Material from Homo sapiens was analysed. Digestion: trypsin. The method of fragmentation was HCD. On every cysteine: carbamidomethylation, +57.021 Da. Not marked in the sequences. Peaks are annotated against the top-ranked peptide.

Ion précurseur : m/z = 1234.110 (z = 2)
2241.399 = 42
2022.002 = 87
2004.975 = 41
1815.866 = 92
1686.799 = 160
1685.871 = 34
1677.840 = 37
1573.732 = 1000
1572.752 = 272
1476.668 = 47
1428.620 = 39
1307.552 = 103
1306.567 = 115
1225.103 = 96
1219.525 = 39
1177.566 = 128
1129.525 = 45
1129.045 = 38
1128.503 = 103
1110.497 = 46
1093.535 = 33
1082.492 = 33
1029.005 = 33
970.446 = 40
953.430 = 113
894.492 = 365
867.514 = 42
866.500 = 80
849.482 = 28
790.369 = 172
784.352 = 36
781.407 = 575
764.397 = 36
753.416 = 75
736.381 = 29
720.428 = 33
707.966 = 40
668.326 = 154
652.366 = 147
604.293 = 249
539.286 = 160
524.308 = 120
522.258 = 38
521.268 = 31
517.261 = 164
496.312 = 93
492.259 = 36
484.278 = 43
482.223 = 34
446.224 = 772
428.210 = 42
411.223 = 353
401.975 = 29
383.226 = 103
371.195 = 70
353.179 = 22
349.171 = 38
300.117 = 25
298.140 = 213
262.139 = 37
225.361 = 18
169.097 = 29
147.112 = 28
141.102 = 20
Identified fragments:
141.10: internal PA-CO
147.11: y1
169.10: internal PA
262.14: y2
298.14: internal PAE
300.12: internal PSD
349.17: y3
383.23: a4
411.22: b4
428.21: y4-H2O
446.22: y4
484.28: internal LQEL
492.26: internal PGLSH
496.31: a5
517.26: y5
524.31: b5
604.29: y6
652.37: b6
668.33: internal PAELQE
753.42: a7
781.41: b7
790.37: y7
866.50: a8
894.49: b8
953.43: y8
1029.01: y18 2+
1082.49: y9
1093.54: y19 2+
1129.05: y20 2+
1177.57: y21 2+
1219.53: y10
1225.10: prec-H2O 2+
1306.57: y11
1476.67: y13
1573.73: y14
1677.84: b15
1686.80: y15
1815.87: y16
2004.98: b18-NH3
2022.00: b18
Candidate: LPAELQELPGLSHQ(deam)YWSAPSDK (confident, 99%)
PTMs: deamidation on Q14 | Theoretical neutral mass: 2466.2067 Da | Intensity explained: 81% | Protein match: DNA repair nuclease/redox regulator APEX1 (APEX1, P27695) | Location: 104-125 | Species: Homo sapiens | Observed mass: 2466.205 Da | Residues whose order the peaks leave open: G10-L11